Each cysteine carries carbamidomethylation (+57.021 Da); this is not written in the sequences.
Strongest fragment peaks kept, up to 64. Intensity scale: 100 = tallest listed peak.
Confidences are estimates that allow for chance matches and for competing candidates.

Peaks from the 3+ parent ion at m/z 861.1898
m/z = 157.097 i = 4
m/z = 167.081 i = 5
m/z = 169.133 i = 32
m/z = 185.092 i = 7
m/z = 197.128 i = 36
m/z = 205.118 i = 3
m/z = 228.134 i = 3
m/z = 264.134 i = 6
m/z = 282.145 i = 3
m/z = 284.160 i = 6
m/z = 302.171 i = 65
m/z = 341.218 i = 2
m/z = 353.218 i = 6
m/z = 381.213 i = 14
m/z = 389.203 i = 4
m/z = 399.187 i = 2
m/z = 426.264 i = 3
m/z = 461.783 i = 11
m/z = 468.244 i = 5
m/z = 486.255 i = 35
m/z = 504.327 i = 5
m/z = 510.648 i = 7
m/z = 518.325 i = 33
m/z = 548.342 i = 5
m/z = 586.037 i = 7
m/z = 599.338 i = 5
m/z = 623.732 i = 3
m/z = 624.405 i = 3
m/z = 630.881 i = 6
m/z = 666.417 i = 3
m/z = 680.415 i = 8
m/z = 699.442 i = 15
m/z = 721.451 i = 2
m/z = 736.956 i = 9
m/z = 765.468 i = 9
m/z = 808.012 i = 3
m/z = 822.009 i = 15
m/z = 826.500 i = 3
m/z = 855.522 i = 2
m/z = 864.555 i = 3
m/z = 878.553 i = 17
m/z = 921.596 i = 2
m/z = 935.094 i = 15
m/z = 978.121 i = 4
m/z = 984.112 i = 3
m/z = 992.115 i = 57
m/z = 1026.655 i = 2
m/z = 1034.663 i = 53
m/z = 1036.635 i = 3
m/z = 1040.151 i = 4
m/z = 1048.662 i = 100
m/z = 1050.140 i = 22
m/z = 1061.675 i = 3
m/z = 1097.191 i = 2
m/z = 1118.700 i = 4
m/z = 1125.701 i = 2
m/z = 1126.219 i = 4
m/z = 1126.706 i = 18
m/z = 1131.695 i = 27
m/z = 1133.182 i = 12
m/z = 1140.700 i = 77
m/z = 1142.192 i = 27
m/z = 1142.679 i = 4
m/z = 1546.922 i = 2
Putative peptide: RRPLSQLALPQVLGLILNLPSPVS (99%)
Mods: none
Chemical formula: C118H205N33O31
Calculated monoisotopic mass: 2580.5479 Da
Mass error: -0.1 ppm
Explained intensity: 73%
Cleavages seen: 15 of 23
Protein: Josephin-2 (JOSD2, Q8TAC2)
Precursor neutral mass: 2580.548 Da
Interpreted peaks:
m/z = 157.097 i = 4 assignment = internal PS-28
m/z = 167.081 i = 5 assignment = internal PS-18
m/z = 169.133 i = 32 assignment = internal PV-28
m/z = 185.092 i = 7 assignment = internal PS
m/z = 197.128 i = 36 assignment = internal PV
m/z = 205.118 i = 3 assignment = y2
m/z = 228.134 i = 3 assignment = internal QV
m/z = 264.134 i = 6 assignment = internal PSP-18
m/z = 282.145 i = 3 assignment = internal PSP
m/z = 284.160 i = 6 assignment = y3-18
m/z = 302.171 i = 65 assignment = y3
m/z = 341.218 i = 2 assignment = internal QVL
m/z = 353.218 i = 6 assignment = unassigned
m/z = 381.213 i = 14 assignment = internal PSPV
m/z = 389.203 i = 4 assignment = y4
m/z = 399.187 i = 2 assignment = unassigned
m/z = 426.264 i = 3 assignment = b7^2
m/z = 461.783 i = 11 assignment = b8^2
m/z = 468.244 i = 5 assignment = y5-18
m/z = 486.255 i = 35 assignment = y5
m/z = 504.327 i = 5 assignment = unassigned
m/z = 510.648 i = 7 assignment = unassigned
m/z = 518.325 i = 33 assignment = b9^2
m/z = 548.342 i = 5 assignment = unassigned
m/z = 586.037 i = 7 assignment = unassigned
m/z = 599.338 i = 5 assignment = y6
m/z = 623.732 i = 3 assignment = unassigned
m/z = 624.405 i = 3 assignment = unassigned
m/z = 630.881 i = 6 assignment = b11^2
m/z = 666.417 i = 3 assignment = unassigned
m/z = 680.415 i = 8 assignment = b12^2
m/z = 699.442 i = 15 assignment = unassigned
m/z = 721.451 i = 2 assignment = unassigned
m/z = 736.956 i = 9 assignment = b13^2
m/z = 765.468 i = 9 assignment = b14^2
m/z = 808.012 i = 3 assignment = unassigned
m/z = 822.009 i = 15 assignment = b15^2
m/z = 826.500 i = 3 assignment = unassigned
m/z = 855.522 i = 2 assignment = precursor-17^3
m/z = 864.555 i = 3 assignment = unassigned
m/z = 878.553 i = 17 assignment = b16^2
m/z = 921.596 i = 2 assignment = unassigned
m/z = 935.094 i = 15 assignment = b17^2
m/z = 978.121 i = 4 assignment = unassigned
m/z = 984.112 i = 3 assignment = unassigned
m/z = 992.115 i = 57 assignment = b18^2
m/z = 1026.655 i = 2 assignment = unassigned
m/z = 1034.663 i = 53 assignment = unassigned
m/z = 1036.635 i = 3 assignment = unassigned
m/z = 1040.151 i = 4 assignment = b19-17^2
m/z = 1048.662 i = 100 assignment = b19^2
m/z = 1050.140 i = 22 assignment = unassigned
m/z = 1061.675 i = 3 assignment = unassigned
m/z = 1097.191 i = 2 assignment = b20^2
m/z = 1118.700 i = 4 assignment = unassigned
m/z = 1125.701 i = 2 assignment = unassigned
m/z = 1126.219 i = 4 assignment = unassigned
m/z = 1126.706 i = 18 assignment = unassigned
m/z = 1131.695 i = 27 assignment = b21-18^2
m/z = 1133.182 i = 12 assignment = unassigned
m/z = 1140.700 i = 77 assignment = b21^2
m/z = 1142.192 i = 27 assignment = unassigned
m/z = 1142.679 i = 4 assignment = unassigned
m/z = 1546.922 i = 2 assignment = y15

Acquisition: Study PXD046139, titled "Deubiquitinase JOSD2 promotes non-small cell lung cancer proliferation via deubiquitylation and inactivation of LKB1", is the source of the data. The sample was sourced from Homo sapiens. The study asks how the deubiquitinase JOSD2 promotes non-small cell lung cancer growth, and it identifies LKB1 as a substrate whose kinase activity JOSD2 suppresses. Conditions of this sample: material: cell lysate affinity pull-down. The proteins had been digested by trypsin. MS/MS on Q Exactive Plus, fragmentation by HCD.